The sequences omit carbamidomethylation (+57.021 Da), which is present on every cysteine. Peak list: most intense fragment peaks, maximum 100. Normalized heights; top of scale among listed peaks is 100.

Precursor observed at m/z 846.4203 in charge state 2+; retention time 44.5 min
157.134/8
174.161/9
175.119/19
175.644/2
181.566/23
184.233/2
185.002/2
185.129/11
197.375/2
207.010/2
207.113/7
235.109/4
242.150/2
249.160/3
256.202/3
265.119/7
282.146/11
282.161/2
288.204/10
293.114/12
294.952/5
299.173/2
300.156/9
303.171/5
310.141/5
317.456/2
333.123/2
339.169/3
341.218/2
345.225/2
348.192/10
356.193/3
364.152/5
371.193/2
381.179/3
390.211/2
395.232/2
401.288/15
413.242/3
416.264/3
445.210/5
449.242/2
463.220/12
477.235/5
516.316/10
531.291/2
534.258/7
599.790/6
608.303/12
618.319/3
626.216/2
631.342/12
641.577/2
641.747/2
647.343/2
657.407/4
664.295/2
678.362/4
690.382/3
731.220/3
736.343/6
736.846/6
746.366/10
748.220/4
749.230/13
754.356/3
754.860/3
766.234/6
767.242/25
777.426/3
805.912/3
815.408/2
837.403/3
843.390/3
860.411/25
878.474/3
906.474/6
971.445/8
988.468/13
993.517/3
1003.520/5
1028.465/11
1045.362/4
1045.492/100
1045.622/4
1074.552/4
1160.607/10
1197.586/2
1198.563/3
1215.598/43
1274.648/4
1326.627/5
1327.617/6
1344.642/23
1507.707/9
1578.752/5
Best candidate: IAYEK[+42.0106]GQNDDDLIR [confident]
Precursor mass error: +5.8 ppm | Cleavages seen: 13 of 13 | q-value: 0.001 | Source protein: Clathrin heavy chain (CHC1, P22137) | Species: Saccharomyces cerevisiae
Peak identities:
  157.134 a2
  175.119 y1
  185.129 b2
  207.113 internal AY-CO
  235.109 internal AY
  265.119 internal YE-CO
  282.146 internal EK[+42.0106]-H2O
  288.204 y2
  293.114 internal YE
  300.156 internal EK[+42.0106]
  348.192 b3
  356.193 internal K[+42.0106]GQ
  364.152 internal AYE
  401.288 y3
  445.210 internal YEK[+42.0106]-H2O
  449.242 a4
  463.220 internal YEK[+42.0106]
  477.235 b4
  516.316 y4
  534.258 internal AYEK[+42.0106]
  599.790 y10-NH3^2+
  608.303 y10^2+
  631.342 y5
  647.343 b5
  746.366 y6
  754.356 y12^2+
  754.860 y12^2+ 13C
  843.390 y7-NH3
  860.411 y7
  971.445 y8-NH3
  988.468 y8
  1028.465 y9-NH3
  1045.492 y9
  1197.586 y10-H2O
  1198.563 y10-NH3
  1215.598 y10
  1326.627 y11-H2O
  1327.617 y11-NH3
  1344.642 y11
  1507.707 y12
  1578.752 y13

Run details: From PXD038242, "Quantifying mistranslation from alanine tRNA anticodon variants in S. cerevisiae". Taxonomy: Saccharomyces cerevisiae. Sample details: material: cells; medium: medium lacking leucine and uracil. Proteins were cut into peptides with trypsin. Run on Orbitrap Eclipse, fragmented with HCD.